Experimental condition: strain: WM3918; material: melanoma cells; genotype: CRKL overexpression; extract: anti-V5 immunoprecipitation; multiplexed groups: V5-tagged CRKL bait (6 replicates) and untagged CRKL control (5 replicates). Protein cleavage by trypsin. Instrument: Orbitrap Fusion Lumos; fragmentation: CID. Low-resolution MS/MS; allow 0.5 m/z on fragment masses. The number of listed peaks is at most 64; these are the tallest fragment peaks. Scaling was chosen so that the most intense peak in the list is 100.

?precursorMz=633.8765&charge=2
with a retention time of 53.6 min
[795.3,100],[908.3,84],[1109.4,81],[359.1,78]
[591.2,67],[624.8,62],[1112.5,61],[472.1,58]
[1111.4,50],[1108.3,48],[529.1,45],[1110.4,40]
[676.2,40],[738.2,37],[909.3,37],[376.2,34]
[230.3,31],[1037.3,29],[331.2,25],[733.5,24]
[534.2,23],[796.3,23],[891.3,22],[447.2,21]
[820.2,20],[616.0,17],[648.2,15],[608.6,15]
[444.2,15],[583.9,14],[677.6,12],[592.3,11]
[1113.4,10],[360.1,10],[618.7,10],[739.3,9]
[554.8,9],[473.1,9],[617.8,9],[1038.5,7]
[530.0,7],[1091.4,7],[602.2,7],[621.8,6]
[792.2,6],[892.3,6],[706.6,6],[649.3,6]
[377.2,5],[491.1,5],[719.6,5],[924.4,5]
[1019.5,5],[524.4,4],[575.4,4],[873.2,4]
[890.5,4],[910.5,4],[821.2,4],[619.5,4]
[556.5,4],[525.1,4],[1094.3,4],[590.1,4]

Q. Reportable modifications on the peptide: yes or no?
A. Yes, namely a TMT 6/10/11-plex tag on the N-terminus and a TMT 6/10/11-plex tag on K8.

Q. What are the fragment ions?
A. 376.2 [y(1) +K[TMT6plex]], 447.2 [y(2) +A], 534.2 [y(3) +S], 591.2 [y(4) +G], 738.2 [y(5) +F], 795.3 [y(6) +G], 908.3 [y(7) +L], 359.1 [b(1) +[TMT6plex]-E], 472.1 [b(2) +L], 529.1 [b(3) +G], 676.2 [b(4) +F], 820.2 [b(6) +GS], 891.3 [b(7) +A], 873.2 [b(7)-H2O], 331.2 [a(1)], 444.2 [a(2)], 648.2 [a(4)], 792.2 [a(6)], 624.8 [precursor-H2O++], 360.1 [b(1) iso1], 377.2 [y(1) iso1], 473.1 [b(2) iso1], 530.0 [b(3) iso1], 592.3 [y(4) iso1], 739.3 [y(5) iso1], 796.3 [y(6) iso1], 821.2 [b(6) iso1], 892.3 [b(7) iso1], 909.3 [y(7) iso1]

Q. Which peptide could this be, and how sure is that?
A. [TMT6plex]-ELGFGSAK[TMT6plex]
How sure: 99%